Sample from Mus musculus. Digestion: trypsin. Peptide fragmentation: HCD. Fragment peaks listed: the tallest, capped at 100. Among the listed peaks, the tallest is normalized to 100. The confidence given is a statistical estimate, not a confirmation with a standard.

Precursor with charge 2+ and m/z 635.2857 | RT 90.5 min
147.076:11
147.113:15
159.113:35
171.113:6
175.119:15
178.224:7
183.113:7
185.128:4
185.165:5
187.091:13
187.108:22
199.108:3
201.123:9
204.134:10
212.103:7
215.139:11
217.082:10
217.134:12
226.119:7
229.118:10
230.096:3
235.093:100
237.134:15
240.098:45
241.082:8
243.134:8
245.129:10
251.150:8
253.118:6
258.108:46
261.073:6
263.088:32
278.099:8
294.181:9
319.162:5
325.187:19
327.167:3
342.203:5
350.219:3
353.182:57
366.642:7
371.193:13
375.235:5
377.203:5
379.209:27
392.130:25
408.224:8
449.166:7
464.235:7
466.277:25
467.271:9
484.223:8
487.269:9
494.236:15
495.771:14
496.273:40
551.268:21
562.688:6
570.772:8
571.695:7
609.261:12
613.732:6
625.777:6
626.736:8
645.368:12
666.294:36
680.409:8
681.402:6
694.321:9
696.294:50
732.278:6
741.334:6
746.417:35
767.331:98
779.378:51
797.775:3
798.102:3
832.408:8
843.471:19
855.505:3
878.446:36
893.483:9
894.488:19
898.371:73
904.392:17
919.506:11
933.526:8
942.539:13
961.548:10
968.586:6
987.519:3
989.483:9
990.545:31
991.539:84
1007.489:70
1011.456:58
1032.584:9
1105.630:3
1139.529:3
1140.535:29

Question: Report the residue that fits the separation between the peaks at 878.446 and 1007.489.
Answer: The gap equals 129.043 and corresponds to glutamate (E), which has a residue mass of 129.043.

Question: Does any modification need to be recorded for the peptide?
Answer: Reportable modification: yes; methylthio (MMTS) blocking on C1.

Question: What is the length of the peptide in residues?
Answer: It has 11 residues.

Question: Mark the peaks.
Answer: y1+ +K at 147.113; y3+ +TE at 377.203; y4+ +S at 464.235; y5+ +S at 551.268; y6+ +D at 666.294; y7+ +L at 779.378; y8+ +V at 878.446; y9+ +E at 1007.489; b2+ +C(+45.99)I at 263.088; b3+ +E at 392.130; y9-H2O+ at 989.483; a2+ at 235.093; int. IEV at 342.203

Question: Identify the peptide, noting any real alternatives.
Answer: C(+45.99)IEVLDSSTEK
Estimated probability: 0.98
Alternative assignments: none in contention
Further peaks fit a co-eluting peptide: KC(+45.99)PFTGNVSIR, 2+, precursor 634.32. Ions: y1+ at 175.119; b2+ at 278.099; y3+ at 375.235; y6+ at 645.368; y7+ at 746.417; y8+ at 893.483; y10+ at 1139.529